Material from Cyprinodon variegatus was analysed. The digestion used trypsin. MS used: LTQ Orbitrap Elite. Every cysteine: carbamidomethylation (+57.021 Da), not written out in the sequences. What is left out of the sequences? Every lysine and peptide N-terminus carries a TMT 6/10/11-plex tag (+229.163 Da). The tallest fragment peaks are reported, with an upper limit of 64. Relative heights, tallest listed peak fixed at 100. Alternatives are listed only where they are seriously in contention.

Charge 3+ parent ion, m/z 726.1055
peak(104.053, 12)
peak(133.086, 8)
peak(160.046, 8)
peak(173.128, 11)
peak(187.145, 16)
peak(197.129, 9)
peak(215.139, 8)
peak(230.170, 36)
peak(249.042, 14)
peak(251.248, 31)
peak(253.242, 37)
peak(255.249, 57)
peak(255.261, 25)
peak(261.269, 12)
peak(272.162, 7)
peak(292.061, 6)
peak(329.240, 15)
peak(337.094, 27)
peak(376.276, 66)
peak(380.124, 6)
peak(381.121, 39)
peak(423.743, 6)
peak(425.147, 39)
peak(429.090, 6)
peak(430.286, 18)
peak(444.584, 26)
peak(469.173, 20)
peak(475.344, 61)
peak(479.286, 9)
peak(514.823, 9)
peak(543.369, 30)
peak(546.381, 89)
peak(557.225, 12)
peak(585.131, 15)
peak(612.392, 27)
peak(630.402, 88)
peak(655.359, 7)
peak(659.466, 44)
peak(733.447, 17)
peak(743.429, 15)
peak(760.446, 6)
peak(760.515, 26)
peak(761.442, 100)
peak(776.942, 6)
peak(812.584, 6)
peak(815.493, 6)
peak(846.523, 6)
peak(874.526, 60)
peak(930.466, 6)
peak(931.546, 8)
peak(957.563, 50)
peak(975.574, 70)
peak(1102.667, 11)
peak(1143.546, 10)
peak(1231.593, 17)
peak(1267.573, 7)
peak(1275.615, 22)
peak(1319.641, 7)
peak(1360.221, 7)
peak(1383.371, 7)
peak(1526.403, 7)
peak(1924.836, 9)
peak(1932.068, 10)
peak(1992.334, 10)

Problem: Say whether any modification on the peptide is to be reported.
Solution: None.

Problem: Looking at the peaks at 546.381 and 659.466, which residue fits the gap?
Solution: With a residue mass of 113.084, leucine or isoleucine (L/I) matches the gap of 113.085.

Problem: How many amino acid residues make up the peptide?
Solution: 17 residues long.

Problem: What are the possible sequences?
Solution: VTLSMLTVGDGLTLAVK
Est. probability: 99%

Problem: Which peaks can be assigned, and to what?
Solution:
m/z 104.053: immonium M
m/z 187.145: int TL-CO
m/z 197.129: int TL-H2O
m/z 215.139: int TL
m/z 230.170: tag ion
m/z 272.162: int GLT
m/z 329.240: b_1
m/z 376.276: y_1
m/z 430.286: b_2
m/z 475.344: y_2
m/z 543.369: b_3
m/z 546.381: y_3
m/z 612.392: b_4-H2O
m/z 630.402: b_4
m/z 659.466: y_4
m/z 733.447: a_5
m/z 743.429: b_5-H2O
m/z 760.515: y_5
m/z 761.442: b_5
m/z 874.526: b_6
m/z 957.563: b_7-H2O
m/z 975.574: b_7
m/z 1102.667: y_9

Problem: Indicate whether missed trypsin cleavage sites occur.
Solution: No.

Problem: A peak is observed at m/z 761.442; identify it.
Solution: m/z 761.442 is due to b_5, that is, the first 5 residues (VTLSM), charge 1+.